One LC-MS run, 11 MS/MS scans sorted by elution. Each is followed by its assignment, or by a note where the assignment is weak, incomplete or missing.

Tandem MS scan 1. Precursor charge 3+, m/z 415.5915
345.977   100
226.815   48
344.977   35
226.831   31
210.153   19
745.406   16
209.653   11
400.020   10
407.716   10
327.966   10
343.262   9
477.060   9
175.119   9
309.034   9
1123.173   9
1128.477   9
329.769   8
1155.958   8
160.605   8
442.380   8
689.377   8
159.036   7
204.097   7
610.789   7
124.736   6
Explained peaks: no ion series assigned
Best hit: no reliable match
Measured neutral mass: 1243.753 Da

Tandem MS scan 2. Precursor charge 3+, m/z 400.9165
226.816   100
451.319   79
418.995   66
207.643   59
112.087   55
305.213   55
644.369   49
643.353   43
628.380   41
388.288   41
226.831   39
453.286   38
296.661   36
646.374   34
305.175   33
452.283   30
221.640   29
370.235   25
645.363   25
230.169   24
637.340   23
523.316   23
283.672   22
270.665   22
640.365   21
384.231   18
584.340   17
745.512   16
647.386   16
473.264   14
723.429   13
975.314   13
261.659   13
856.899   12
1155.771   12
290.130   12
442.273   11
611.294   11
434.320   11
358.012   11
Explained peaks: no ion series assigned
Best hit: unknown
Measured neutral mass: 1199.728 Da

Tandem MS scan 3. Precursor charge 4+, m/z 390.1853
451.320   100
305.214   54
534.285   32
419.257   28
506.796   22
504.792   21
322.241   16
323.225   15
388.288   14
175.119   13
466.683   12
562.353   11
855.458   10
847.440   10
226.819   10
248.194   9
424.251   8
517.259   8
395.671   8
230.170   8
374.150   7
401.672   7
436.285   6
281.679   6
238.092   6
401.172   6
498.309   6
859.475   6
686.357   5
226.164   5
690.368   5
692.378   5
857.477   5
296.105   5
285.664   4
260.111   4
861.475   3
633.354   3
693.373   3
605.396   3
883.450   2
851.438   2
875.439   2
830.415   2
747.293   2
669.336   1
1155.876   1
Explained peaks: no ion series assigned
Best hit: not identified
Measured neutral mass: 1556.712 Da

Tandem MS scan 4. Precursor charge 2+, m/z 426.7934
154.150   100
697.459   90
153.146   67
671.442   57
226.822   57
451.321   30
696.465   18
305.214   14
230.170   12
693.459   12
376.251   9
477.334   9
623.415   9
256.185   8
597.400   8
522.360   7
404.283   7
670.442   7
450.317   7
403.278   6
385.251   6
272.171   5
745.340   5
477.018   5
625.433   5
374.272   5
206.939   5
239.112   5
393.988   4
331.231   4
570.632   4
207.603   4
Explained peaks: no ion series assigned
Best hit: not identified
Measured neutral mass: 851.572 Da

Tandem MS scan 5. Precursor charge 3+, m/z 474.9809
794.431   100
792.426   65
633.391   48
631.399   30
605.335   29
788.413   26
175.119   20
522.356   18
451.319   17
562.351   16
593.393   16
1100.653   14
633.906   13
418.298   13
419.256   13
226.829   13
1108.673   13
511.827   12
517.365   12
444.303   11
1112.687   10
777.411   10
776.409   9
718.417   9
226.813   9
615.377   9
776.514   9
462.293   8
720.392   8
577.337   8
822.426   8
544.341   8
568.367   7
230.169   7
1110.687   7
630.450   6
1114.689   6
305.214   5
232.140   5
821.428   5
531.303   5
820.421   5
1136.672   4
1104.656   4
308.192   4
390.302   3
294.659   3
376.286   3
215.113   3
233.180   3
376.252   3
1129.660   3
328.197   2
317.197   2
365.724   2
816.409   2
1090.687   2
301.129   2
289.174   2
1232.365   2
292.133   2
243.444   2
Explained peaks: no ion series assigned
Best hit: unassigned
Measured neutral mass: 1421.921 Da

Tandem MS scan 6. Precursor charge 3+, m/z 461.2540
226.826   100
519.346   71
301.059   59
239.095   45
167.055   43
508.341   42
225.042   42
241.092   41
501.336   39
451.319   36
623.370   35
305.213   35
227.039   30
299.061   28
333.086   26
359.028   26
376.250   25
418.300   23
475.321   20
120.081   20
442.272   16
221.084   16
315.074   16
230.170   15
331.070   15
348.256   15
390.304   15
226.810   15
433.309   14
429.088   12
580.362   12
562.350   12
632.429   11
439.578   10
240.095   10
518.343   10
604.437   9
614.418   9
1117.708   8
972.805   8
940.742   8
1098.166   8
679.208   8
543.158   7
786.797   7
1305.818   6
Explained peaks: no ion series assigned
Best hit: no peptide assigned
Measured neutral mass: 1380.740 Da

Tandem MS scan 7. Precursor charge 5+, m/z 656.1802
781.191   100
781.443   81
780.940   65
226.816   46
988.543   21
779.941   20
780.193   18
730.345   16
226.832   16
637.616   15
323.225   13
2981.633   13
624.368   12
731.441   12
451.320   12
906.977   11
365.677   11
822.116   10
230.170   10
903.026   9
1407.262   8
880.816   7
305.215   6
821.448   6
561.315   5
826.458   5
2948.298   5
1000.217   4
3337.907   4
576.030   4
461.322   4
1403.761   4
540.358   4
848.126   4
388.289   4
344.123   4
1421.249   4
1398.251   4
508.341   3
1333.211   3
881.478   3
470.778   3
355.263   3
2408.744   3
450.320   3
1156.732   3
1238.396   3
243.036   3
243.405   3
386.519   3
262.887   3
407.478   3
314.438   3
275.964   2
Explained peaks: no ion series assigned
Best hit: unassigned
Measured neutral mass: 3275.865 Da

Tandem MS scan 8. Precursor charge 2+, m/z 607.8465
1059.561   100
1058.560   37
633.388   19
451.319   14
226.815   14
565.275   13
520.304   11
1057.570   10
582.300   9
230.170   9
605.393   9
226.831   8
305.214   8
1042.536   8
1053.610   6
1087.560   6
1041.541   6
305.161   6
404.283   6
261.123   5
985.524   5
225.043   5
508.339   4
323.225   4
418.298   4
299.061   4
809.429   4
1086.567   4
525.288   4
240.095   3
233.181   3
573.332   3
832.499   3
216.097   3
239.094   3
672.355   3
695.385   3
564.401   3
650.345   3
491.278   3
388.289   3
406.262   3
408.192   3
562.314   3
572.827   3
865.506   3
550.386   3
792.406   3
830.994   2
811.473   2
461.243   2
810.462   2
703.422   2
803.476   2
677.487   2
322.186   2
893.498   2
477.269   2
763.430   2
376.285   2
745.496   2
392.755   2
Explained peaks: {"y2": 322.186, "y4": 582.300, "y5": 695.385, "y6": 809.429, "b1": 406.262, "b2": 520.304, "b3": 633.388, "b5": 893.498, "y2-NH3": 305.161, "y4-NH3": 565.275, "y6-NH3": 792.406, "a3": 605.393, "a5": 865.506, "tag ion": 305.214}
Best hit: (tmtpro)-TNIPYFR - 0.45
Measured neutral mass: 1213.678 Da

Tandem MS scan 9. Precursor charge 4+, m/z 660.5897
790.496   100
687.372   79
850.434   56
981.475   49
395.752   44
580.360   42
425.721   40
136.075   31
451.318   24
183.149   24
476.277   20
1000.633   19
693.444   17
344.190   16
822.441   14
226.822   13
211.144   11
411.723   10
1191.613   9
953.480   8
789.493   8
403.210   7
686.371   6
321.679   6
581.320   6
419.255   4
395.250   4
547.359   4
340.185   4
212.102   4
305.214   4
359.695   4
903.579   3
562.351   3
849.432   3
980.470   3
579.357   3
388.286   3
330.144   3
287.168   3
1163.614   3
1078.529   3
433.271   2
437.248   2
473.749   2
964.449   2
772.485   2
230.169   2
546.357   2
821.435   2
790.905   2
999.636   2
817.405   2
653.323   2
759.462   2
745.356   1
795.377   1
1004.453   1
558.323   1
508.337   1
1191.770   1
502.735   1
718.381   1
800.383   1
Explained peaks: no ion series assigned
Best hit: no reliable match
Measured neutral mass: 2638.330 Da
Seems to contain ions of: (tmtpro)-GGGPNYMPIPLEK(tmtpro), 3+, precursor 661.04. Ions: b2 419.255, y1 451.318, b3 476.277, y2 580.360, b5 687.372, y3 693.444, y4 790.496, b6 850.434, y5 903.579, b7 981.475, y6 1000.633, b8 1078.529, b9 1191.613

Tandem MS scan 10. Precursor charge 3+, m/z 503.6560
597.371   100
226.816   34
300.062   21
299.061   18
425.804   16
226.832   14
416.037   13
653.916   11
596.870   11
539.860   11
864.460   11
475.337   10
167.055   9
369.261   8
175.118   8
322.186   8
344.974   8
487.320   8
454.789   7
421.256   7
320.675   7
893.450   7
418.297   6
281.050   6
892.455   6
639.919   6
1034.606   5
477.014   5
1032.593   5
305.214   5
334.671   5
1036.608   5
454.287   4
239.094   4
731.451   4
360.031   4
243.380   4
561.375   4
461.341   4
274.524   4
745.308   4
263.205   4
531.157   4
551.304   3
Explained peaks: {"b1++": 369.261, "b2++": 425.804, "b3++": 475.337, "b4++": 539.860, "b5++": 597.371, "b6++": 653.916, "tag ion": 305.214}
Best hit: (tmtpro)-K(tmtpro)IVEDLLA - 0.75
Measured neutral mass: 1507.946 Da

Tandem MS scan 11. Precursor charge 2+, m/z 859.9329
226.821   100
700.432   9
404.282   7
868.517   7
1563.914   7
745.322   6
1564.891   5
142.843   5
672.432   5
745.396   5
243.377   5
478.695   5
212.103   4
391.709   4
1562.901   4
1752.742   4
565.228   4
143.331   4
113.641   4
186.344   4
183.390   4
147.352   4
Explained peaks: no ion series assigned
Best hit: unassigned
Measured neutral mass: 1717.851 Da

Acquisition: Material from Bdellovibrio bacteriovorus HD100 was analysed. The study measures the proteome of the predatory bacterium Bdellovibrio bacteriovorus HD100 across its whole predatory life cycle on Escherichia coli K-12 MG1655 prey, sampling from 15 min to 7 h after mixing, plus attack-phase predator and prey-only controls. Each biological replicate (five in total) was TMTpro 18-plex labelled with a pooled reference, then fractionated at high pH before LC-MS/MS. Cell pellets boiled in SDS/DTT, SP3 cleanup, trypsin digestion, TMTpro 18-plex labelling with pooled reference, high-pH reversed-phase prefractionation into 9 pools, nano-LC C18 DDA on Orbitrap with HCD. The sample: strain: HD100 and K-12 MG1655; material: cell pellet; genotype: wild type; medium: Ca/HEPES buffer. Cleavage enzyme: trypsin. Acquisition instrument: Orbitrap Fusion Lumos.